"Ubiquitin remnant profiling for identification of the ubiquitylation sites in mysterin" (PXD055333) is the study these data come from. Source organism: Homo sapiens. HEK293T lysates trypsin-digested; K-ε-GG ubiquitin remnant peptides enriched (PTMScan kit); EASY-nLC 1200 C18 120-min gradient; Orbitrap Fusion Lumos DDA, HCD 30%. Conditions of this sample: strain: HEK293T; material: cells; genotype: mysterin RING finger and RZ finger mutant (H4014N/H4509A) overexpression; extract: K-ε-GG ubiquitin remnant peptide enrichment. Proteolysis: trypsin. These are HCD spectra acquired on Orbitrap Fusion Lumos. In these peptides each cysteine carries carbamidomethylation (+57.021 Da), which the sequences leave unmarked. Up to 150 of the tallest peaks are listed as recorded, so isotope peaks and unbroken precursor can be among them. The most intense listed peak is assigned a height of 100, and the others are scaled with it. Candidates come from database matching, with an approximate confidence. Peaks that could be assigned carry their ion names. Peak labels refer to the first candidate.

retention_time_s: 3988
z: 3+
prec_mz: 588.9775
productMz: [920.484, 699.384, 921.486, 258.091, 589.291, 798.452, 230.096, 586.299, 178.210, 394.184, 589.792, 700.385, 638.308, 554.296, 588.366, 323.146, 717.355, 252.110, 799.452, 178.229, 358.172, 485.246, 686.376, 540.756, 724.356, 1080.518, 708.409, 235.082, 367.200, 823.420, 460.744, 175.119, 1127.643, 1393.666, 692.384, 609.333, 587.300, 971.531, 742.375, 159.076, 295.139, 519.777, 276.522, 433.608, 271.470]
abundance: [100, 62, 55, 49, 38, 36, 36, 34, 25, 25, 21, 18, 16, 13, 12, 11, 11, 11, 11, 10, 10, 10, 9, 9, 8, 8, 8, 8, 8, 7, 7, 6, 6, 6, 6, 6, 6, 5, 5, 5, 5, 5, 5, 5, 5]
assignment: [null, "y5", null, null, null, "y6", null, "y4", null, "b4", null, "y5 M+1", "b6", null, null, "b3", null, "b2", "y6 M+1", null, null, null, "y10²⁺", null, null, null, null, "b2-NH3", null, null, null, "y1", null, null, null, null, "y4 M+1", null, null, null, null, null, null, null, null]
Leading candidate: NHAAPFSK[GG]VLTFYR
Reliability: confident
Modified residues: a diglycine remnant of ubiquitin on K8 | Monoisotopic mass: 1763.9107 Da | Bond coverage: 8 of 13 | Organism: Homo sapiens | Neutral mass: 1763.911 Da | Residues the ladder does not order: N1-H2, P5-F6, S7-K8, T11-Y13